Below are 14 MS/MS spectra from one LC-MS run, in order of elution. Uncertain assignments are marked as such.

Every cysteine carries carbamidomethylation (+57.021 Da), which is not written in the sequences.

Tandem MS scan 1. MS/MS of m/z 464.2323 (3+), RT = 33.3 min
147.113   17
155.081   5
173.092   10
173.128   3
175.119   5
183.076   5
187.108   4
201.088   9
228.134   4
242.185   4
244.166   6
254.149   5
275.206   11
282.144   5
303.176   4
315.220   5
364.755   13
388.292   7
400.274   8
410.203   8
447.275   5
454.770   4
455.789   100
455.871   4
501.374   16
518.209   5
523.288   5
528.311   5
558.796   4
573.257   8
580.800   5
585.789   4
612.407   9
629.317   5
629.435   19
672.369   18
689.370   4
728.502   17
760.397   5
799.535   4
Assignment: NEHHIALSNMPK
Assignment confidence: 0.90
Lower-ranked matches: nothing close
Mods: none | Formula: C59H95N19O18S | Error: -5.2 ppm | Bonds covered: 5 of 11
Ions assigned:
  147.113 y1
  244.166 y2
  518.209 b4
  689.370 y6
  760.397 y7
Looks chimeric with: EAVQLLKK, 2+, precursor 464.79. Ions: b2 201.088, y2 275.206, y3 388.292, y4 501.374, y5 629.435, y6 728.502, y7 799.535

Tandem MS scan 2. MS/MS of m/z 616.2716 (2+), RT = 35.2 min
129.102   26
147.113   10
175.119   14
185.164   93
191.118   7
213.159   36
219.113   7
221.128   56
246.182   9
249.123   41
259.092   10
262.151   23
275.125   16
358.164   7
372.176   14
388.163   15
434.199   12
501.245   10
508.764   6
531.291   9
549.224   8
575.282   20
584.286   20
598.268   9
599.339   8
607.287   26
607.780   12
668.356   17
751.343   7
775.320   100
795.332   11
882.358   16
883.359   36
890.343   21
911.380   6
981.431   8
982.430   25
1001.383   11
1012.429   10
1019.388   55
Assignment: VIEDPEDGDSR
Assignment confidence: 0.99
Lower-ranked matches: nothing close
Mods: none | Formula: C49H78N14O23 | Error: -6.3 ppm | Bonds covered: 7 of 10
Ions assigned:
  175.119 y1
  185.164 a2
  213.159 b2
  262.151 y2
  388.163 y7^2
  434.199 y4
  549.224 y5
  775.320 y7
  890.343 y8
  1001.383 y9-18
  1019.388 y9

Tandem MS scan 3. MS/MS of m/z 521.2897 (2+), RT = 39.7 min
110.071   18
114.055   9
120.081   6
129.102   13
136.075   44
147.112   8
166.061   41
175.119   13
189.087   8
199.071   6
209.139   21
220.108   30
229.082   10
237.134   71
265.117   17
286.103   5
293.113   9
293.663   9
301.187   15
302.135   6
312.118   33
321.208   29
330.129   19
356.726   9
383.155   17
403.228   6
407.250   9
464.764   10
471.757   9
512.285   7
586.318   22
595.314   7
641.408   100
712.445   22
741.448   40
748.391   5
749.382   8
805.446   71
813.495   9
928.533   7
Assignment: [Acetyl]-ADTAPQLKR
Assignment confidence: 0.90
Lower-ranked matches: nothing close
Mods: acetylation on the N-terminus | Formula: C44H76N14O15 | Error: +3.3 ppm | Bonds covered: 5 of 8
Ions assigned:
  114.055 b1
  175.119 y1
  229.082 b2
  302.135 a3
  312.118 b3-18
  321.208 y5^2
  330.129 b3
  356.726 y6^2
  383.155 b4-18
  407.250 y7^2
  464.764 y8^2
  512.285 precursor-18^2
  641.408 y5
  712.445 y6
  813.495 y7

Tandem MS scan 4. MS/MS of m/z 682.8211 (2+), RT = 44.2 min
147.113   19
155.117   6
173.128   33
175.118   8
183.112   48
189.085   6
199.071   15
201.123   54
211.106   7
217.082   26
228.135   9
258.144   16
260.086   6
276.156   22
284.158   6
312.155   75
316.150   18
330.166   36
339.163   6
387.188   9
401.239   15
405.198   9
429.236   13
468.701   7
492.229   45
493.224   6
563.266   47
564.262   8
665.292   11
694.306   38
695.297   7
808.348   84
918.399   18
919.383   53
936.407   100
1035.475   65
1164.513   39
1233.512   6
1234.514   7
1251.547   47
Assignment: LSEVQNMASEEK
Assignment confidence: 0.99
Lower-ranked matches: nothing close
Mods: none | Formula: C55H93N15O23S | Error: -1.0 ppm | Bonds covered: 11 of 11
Ions assigned:
  147.113 y1
  173.128 a2
  183.112 b2-18
  189.085 int SE-28
  199.071 int SE-18
  201.123 b2
  217.082 int SE
  228.135 int VQ
  258.144 y2-18
  276.156 y2
  312.155 b3-18
  316.150 int SEV
  330.166 b3
  387.188 y3-18
  401.239 a4
  405.198 y3
  429.236 b4
  492.229 y4
  563.266 y5
  694.306 y6
  808.348 y7
  918.399 y8-18
  919.383 y8-17
  936.407 y8
  1035.475 y9
  1164.513 y10
  1234.514 y11-17
  1251.547 y11

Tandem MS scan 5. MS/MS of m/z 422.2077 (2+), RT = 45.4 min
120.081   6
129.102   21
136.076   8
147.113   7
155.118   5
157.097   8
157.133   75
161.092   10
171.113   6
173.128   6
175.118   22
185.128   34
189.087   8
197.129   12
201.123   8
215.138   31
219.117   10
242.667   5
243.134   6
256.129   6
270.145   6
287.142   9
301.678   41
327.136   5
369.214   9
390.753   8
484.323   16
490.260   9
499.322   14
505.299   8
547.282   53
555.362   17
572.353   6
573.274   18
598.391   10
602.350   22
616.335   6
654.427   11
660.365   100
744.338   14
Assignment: VGNPWDR
Assignment confidence: 0.90
Lower-ranked matches: nothing close
Mods: none | Formula: C37H54N12O11 | Error: -3.1 ppm | Bonds covered: 4 of 6
Ions assigned:
  129.102 a2
  157.097 b2
  175.118 y1
  287.142 y4^2
  573.274 y4
  744.338 y6

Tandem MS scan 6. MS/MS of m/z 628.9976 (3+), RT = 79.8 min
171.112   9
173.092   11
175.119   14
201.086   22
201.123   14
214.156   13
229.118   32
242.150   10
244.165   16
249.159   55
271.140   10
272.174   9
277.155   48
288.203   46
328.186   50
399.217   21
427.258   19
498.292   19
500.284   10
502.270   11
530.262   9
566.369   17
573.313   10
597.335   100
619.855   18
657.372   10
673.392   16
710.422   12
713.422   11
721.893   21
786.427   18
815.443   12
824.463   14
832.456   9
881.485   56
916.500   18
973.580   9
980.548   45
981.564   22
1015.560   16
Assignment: EALEEAEKAQIAAEAAIK
Assignment confidence: 0.90
Lower-ranked matches: nothing close
Mods: none | Formula: C81H137N21O30 | Error: -6.9 ppm | Bonds covered: 3 of 17
Ions assigned:
  173.092 a2
  201.086 b2
  657.372 y13^2
  721.893 y14^2
Looks chimeric with: IYVGNLPPDIR, 2+, precursor 628.85. Ions: y1 175.119, b2 277.155, y2 288.203, y4 500.284, y5 597.335, y7 824.463, y8 881.485, y9 980.548

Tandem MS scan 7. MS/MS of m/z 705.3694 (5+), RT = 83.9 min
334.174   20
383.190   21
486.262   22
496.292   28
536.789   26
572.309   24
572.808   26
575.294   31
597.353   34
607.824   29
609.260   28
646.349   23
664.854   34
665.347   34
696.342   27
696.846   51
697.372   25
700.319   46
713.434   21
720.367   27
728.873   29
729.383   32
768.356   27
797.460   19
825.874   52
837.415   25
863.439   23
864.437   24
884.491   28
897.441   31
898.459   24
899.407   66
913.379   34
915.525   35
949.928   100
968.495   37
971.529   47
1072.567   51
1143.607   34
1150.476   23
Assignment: VKPEEENAVLKFPDQAGTLQNAATSSSLTAHLR
Assignment confidence: 0.90
Lower-ranked matches: nothing close
Mods: none | Formula: C152H248N44O52 | Error: -0.2 ppm | Bonds covered: 12 of 32
Ions assigned:
  486.262 y9^2
  496.292 y4
  536.789 y10^2
  572.309 y11^2
  572.808 y11^2 isotope
  597.353 y5
  607.824 y12^2
  664.854 y13^2
  720.367 y14-17^2
  728.873 y14^2
  797.460 y7
  884.491 y8
  897.441 b8
  898.459 b16^2
  968.495 b18-18^2
  971.529 y9
  1072.567 y10
  1143.607 y11

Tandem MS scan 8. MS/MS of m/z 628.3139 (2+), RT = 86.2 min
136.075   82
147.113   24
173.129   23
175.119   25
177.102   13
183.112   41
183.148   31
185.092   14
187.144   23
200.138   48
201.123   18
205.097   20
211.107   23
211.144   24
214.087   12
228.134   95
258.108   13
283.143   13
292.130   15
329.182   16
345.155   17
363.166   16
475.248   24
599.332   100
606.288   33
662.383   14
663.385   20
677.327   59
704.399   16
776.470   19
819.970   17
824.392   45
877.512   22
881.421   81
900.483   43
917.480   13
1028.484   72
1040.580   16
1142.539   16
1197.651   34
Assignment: LNFGFAMEQAK
Assignment confidence: 0.90
Lower-ranked matches: nothing close
Mods: none | Formula: C57H86N14O16S | Error: +5.2 ppm | Bonds covered: 8 of 10
Ions assigned:
  147.113 y1
  177.102 int FG-28
  200.138 a2
  201.123 y2-17
  205.097 int FG
  211.107 b2-17
  228.134 b2
  258.108 int EQ
  329.182 y3-17
  475.248 y4
  606.288 y5
  677.327 y6
  824.392 y7
  881.421 y8
  1028.484 y9
  1142.539 y10

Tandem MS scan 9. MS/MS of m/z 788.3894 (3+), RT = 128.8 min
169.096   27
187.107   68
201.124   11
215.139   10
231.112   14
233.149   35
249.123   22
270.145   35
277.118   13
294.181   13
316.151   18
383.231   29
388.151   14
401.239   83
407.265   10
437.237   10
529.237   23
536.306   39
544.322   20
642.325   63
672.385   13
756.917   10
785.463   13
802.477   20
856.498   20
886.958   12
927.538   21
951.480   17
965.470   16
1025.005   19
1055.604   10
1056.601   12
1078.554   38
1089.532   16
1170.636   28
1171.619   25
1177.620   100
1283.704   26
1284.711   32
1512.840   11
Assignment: SVEFEEMDILDQAALQHLFK
Assignment confidence: 0.99
Lower-ranked matches: nothing close
Mods: none | Formula: C106H163N25O34S | Error: -2.2 ppm | Bonds covered: 12 of 19
Ions assigned:
  169.096 b2-18
  187.107 b2
  294.181 y2
  316.151 b3
  407.265 y3
  544.322 y4
  672.385 y5
  785.463 y6
  856.498 y7
  927.538 y8
  1055.604 y9
  1056.601 y9 isotope
  1170.636 y10
  1283.704 y11
  1284.711 y11 isotope

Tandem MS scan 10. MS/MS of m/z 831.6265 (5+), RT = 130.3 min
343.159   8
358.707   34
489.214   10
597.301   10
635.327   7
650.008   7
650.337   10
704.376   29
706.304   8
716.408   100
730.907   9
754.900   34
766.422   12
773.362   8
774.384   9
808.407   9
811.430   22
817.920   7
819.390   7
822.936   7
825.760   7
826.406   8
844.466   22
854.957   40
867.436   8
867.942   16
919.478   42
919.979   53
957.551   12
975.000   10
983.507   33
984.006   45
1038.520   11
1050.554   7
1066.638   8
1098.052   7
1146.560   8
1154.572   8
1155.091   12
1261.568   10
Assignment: VSLDSLQEPTHDVLQALNDLQESLTGSRPQEVSAHLAR
Assignment confidence: 0.60
Lower-ranked matches: nothing close
Ions assigned:
  343.159 int LND
  704.376 y13^2
  754.900 y14^2
  854.957 y16^2
  867.436 b16^2
  867.942 b16^2 isotope
  919.478 y17^2
  919.979 y17^2 isotope
  975.000 y18-17^2
  983.507 y18^2
  984.006 y18^2 isotope
  1038.520 b19^2
Looks chimeric with: LSCQPMLSLDDFQLQPPVTFR, 3+, precursor 831.41. Ions: b4 489.214, y6 716.408, y7 844.466, y8 957.551

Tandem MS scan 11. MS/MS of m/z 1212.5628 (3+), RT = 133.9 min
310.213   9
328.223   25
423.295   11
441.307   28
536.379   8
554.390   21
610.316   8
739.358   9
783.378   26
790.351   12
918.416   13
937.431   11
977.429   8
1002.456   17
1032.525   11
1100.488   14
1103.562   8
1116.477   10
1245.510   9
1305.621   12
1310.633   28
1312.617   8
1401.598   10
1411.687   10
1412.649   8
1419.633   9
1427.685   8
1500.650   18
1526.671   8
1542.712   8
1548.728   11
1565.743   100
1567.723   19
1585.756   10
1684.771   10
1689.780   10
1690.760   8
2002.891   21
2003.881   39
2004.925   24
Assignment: ASPNSFWQPYIQTLPSEYDTPLYFEEEEVR
Assignment confidence: 0.90
Lower-ranked matches: nothing close
Mods: none | Formula: C168H235N37O54 | Error: -3.1 ppm | Bonds covered: 10 of 29
Ions assigned:
  790.351 b7
  918.416 b8
  937.431 y7
  1100.488 y8
  1310.633 y10
  1411.687 y11
  1526.671 y12
  1689.780 y13
  1690.760 y27^2
  2002.891 y16
  2003.881 y16 isotope
Looks chimeric with: TLLLLPGLENVEMMDESSVPYSDATENSQLNVK, 3+, precursor 1212.92. Ions: b3 328.223, b4 441.307, b5 554.390, y14 1565.743

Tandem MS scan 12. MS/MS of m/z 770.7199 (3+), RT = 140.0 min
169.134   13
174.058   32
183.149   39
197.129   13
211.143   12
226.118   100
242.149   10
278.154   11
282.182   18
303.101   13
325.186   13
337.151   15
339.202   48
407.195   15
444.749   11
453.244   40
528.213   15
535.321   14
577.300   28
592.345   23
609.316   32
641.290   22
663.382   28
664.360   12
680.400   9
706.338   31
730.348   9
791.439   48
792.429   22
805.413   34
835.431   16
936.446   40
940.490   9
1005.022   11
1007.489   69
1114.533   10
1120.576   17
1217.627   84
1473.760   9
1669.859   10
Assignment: [Acetyl]-MEPQLPVGAQPLAMVEGLEMK
Assignment confidence: 0.99
Lower-ranked matches: nothing close
Mods: acetylation on the N-terminus | Formula: C101H168N24O31S3 | Error: -3.9 ppm | Bonds covered: 14 of 20
Ions assigned:
  169.134 int PV-28
  174.058 b1
  183.149 int LP-28
  197.129 int PV
  211.143 int LP
  226.118 int PQ
  242.149 int QL
  278.154 y2
  282.182 int PLA
  303.101 b2
  325.186 int PVGA
  339.202 int PQL
  407.195 y3
  453.244 int PVGAQ
  528.213 b4
  535.321 int PQLPV
  577.300 y5
  592.345 int PQLPVG
  609.316 y11^2
  641.290 b5
  706.338 y6
  805.413 y7
  835.431 y16^2
  936.446 y8
  1007.489 y9
  1120.576 y10
  1217.627 y11
  1473.760 y14
  1669.859 y16

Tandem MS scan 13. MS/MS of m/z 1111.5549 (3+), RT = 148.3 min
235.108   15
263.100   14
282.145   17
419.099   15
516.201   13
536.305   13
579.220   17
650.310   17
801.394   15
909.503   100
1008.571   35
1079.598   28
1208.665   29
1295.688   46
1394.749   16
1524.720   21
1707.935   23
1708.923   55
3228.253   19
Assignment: DFMNAFDSGVDVLLTPTTLSEAVPYLEFIK
Assignment confidence: 0.90
Lower-ranked matches: nothing close
Mods: none | Formula: C154H234N32O48S | Error: -4.4 ppm | Bonds covered: 10 of 29
Ions assigned:
  235.108 a2
  263.100 b2
  536.305 y4
  579.220 b5
  909.503 y7
  1008.571 y8
  1079.598 y9
  1208.665 y10
  1295.688 y11
  1524.720 b14
  1707.935 y15

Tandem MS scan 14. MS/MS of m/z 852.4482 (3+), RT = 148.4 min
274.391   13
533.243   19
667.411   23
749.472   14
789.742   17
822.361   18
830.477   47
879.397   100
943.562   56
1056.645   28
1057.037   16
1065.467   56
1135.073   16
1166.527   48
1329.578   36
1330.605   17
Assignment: VAPPFVLLYLIYTWGNQEFER
Assignment confidence: 0.90
Lower-ranked matches: nothing close
Mods: none | Formula: C125H179N27O31 | Error: -1.3 ppm | Bonds covered: 5 of 20
Ions assigned:
  533.243 y8^2
  667.411 int PPFVLL
  822.361 y6
  879.397 y7
  1065.467 y8
  1166.527 y9
  1329.578 y10

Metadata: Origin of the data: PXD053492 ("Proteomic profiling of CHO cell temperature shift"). Sample from Cricetulus griseus. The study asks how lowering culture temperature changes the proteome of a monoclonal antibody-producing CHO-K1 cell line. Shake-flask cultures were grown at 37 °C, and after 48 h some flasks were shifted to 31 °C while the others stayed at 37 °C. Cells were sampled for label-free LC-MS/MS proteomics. Sample details: strain: CHO-K1 (monoclonal antibody producing); material: cells; medium: SFM-II; treatment: 37 °C (no shift). Proteins were digested with trypsin. How were the spectra acquired? On Orbitrap Eclipse, using HCD.